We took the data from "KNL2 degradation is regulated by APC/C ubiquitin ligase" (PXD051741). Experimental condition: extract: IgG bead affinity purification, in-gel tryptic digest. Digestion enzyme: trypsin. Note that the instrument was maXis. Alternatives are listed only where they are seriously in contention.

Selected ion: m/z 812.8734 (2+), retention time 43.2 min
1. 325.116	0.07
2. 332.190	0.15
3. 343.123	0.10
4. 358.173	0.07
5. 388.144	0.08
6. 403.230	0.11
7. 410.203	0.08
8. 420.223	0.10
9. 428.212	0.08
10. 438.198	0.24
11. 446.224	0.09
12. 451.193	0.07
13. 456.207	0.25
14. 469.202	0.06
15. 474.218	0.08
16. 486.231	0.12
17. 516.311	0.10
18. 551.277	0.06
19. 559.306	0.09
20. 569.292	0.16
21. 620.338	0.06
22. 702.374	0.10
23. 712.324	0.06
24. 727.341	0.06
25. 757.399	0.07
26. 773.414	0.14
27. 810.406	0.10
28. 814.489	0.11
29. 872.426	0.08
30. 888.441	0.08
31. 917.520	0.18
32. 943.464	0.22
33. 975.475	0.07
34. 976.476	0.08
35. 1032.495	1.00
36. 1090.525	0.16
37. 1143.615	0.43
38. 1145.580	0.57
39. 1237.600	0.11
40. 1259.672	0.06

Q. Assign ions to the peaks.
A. 420.22 [y(3) +SWK], 620.34 [y(5) +TV], 757.40 [y(6) +H], 872.43 [y(7) +D], 943.46 [y(8) +A], 1090.53 [y(9) +F], 1237.60 [y(10) +F], 727.34 [y(12) 2+ +DT], 388.14 [b(4)]

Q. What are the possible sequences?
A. GNDTFFADHTVSWK
Est. probability: 99%

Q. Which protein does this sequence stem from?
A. DEAD-box ATP-dependent RNA helicase 22 (RH22, Q944S1), residues 70 to 83; the same sequence is also encoded elsewhere (other genes: 5).